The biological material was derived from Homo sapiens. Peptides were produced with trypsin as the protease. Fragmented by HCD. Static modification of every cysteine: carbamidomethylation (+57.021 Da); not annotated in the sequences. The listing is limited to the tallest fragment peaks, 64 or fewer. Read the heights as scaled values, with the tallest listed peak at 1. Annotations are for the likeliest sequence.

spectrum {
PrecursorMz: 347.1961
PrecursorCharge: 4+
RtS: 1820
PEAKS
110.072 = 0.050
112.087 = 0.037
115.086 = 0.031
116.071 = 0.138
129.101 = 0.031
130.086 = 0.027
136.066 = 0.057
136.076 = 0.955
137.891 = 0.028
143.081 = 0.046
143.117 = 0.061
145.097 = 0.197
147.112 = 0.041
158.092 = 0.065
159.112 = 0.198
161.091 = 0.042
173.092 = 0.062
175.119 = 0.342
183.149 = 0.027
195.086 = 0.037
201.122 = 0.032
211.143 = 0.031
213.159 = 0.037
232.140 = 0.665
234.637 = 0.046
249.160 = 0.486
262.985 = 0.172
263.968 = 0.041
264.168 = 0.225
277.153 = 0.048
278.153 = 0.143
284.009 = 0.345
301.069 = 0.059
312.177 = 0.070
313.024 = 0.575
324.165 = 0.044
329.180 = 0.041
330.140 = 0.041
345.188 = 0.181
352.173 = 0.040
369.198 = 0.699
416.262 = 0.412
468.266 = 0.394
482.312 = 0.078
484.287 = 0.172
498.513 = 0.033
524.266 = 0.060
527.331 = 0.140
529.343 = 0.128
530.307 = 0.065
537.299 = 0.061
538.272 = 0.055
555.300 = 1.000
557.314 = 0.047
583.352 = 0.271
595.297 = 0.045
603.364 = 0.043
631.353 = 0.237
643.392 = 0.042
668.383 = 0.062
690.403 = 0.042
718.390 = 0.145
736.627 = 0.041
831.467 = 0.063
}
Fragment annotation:
110.072 imm(H)
112.087 imm(R-NH3)
136.076 imm(Y)
158.092 y1-NH3
161.091 a2
175.119 y1
183.149 internal-PL-CO
195.086 internal-GH
201.122 internal-IS
211.143 internal-PL
234.637 y4(2+)
249.160 internal-LY-CO
277.153 internal-LY
278.153 y5(2+)
312.177 y2
345.188 b3
352.173 y3-NH3
369.198 y3
468.266 y4
530.307 internal-RPLY
538.272 y5-NH3
555.300 y5
668.383 y6
718.390 b6
831.467 b7
ID: STRPLYISVGHR - 99%
Modified residues: none | Chemical formula: C61H100N20O17 | Monoisotopic mass: 1384.7575 Da | Mass error: -1.6 ppm | Matched intensity: 51% | Cleavages seen: 7 of 11 | Taxon: Homo sapiens | Measured neutral mass: 1384.755 Da